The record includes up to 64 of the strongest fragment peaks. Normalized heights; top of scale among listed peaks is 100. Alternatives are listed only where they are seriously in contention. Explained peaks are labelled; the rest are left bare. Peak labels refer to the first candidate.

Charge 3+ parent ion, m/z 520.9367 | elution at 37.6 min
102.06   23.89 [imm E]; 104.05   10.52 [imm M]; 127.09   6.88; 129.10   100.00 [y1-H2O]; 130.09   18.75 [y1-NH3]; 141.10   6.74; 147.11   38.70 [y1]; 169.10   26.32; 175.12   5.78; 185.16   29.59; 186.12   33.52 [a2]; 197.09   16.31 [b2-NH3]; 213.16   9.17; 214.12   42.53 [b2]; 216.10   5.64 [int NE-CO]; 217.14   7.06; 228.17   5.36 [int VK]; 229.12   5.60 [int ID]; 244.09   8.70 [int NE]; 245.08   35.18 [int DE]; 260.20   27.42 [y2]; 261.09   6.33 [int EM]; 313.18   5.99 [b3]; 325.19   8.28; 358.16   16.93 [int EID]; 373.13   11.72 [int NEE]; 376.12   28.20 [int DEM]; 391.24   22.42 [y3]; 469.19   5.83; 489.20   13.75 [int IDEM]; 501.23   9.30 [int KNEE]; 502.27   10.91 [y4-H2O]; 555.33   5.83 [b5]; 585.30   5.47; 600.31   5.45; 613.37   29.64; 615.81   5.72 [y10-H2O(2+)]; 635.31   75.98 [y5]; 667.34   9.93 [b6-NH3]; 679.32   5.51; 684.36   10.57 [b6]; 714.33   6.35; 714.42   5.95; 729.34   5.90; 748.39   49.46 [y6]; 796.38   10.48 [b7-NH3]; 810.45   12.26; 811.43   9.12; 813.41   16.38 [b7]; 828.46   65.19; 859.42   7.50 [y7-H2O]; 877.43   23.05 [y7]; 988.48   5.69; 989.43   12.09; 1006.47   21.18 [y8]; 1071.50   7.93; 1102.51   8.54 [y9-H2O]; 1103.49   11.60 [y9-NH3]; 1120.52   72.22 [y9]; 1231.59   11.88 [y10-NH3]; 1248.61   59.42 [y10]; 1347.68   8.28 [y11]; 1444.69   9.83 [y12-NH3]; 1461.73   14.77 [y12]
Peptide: VNVKNEEIDEMIK (prob. 0.99)
Mods: none | Share of listed intensity explained: 77% | Backbone bonds with an ion: 11 of 12 | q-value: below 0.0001 | Organism: Mus musculus | Precursor neutral mass: 1559.788 Da

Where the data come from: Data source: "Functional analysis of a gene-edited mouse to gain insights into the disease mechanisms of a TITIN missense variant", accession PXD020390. Sample: Mus musculus. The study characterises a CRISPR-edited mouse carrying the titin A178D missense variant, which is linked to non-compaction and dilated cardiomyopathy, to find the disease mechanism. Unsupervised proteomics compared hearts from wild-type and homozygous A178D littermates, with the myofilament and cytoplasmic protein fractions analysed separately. Conditions of this sample: material: heart. Peptides were generated by digestion with trypsin. Acquisition was done on Q Exactive.